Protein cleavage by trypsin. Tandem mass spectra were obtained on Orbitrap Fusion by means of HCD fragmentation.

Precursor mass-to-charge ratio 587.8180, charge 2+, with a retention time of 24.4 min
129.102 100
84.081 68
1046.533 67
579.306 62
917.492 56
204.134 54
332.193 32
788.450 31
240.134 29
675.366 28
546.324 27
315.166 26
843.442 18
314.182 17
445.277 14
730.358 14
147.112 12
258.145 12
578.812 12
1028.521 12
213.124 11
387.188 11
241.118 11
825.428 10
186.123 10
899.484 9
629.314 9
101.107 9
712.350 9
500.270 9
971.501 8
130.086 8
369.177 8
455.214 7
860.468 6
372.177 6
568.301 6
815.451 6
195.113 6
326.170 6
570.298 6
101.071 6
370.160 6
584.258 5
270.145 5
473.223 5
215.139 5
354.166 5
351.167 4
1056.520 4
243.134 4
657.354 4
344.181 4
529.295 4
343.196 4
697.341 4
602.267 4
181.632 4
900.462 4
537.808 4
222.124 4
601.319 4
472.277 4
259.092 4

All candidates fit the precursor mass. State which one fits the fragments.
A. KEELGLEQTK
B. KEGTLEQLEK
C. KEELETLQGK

The answer is C. Matches among the b and y ions: 9 for A, 9 for B and 17 for C.

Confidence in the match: 99%
Ions assigned:
129.10 y1-H2O
84.08 imm K-NH3
1046.53 y9
579.31 precursor-NH3++
917.49 y8
204.13 y2
332.19 y3
788.45 y7
240.13 b2-H2O
675.37 y6
546.32 y5
843.44 b7
314.18 y3-H2O
445.28 y4
730.36 b6
147.11 y1
258.15 b2
578.81 precursor-H2O++
1028.52 b9
387.19 b3
241.12 b2-NH3
825.43 b7-H2O
186.12 y2-H2O
899.48 y8-H2O
629.31 b5
101.11 a1
712.35 b6-H2O
500.27 b4
971.50 b8
130.09 y1-NH3
369.18 b3-H2O
372.18 EEL internal
815.45 a7
326.17 LET-H2O internal
101.07 imm Q
370.16 b3-NH3
473.22 ELET internal
215.14 TL internal
354.17 EEL-H2O internal
243.13 EL internal
657.35 y6-H2O
344.18 LET internal
529.30 y5-NH3
343.20 TLQ internal
900.46 y8-NH3
601.32 a5
472.28 a4
259.09 EE internal